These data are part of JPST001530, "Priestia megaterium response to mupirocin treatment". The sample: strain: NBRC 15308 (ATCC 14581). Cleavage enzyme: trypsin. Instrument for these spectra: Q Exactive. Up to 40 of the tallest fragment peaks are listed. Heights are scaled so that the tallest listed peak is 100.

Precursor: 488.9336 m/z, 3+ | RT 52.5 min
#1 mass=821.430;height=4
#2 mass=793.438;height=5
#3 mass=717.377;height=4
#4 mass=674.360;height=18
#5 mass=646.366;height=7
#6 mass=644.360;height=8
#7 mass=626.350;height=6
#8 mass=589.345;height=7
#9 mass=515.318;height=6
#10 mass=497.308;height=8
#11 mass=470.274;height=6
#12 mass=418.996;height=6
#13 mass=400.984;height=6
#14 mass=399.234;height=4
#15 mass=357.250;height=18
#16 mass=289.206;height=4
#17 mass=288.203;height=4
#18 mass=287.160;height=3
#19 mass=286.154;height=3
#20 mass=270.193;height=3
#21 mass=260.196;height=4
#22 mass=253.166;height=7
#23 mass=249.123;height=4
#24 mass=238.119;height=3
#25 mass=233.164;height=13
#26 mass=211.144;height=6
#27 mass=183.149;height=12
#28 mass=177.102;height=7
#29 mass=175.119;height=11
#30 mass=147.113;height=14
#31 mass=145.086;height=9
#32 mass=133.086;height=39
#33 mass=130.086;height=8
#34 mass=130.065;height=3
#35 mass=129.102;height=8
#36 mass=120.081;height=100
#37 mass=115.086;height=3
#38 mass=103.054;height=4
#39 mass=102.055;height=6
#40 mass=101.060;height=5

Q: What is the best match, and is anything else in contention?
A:
#1 LREAFGFEGTPIK (near certain)

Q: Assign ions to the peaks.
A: 147.113 y1; 260.196 y2; 357.250 y3; 515.318 y5; 644.360 y6; 270.193 b2; 399.234 b3; 470.274 b4; 674.360 b6; 821.430 b7; 129.102 y1-H2O; 130.086 y1-NH3; 497.308 y5-H2O; 626.350 y6-H2O; 253.166 b2-NH3; 646.366 a6; 793.438 a7; 183.149 internal PI-CO; 211.144 internal PI; 102.055 Imm-E; 120.081 Imm-F

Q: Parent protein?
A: GTPase Der (engA, A0A0B6AFF4), residues 417 to 429.

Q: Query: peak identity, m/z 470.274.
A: Peak at m/z 470.274, assigned b4: the first 4 residues (LREA), charge 1+.

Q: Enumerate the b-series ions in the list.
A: b2, b3, b4, b6 and b7.

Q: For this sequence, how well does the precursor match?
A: Calculation gives m/z 488.9330, hence an error of +1.2 ppm.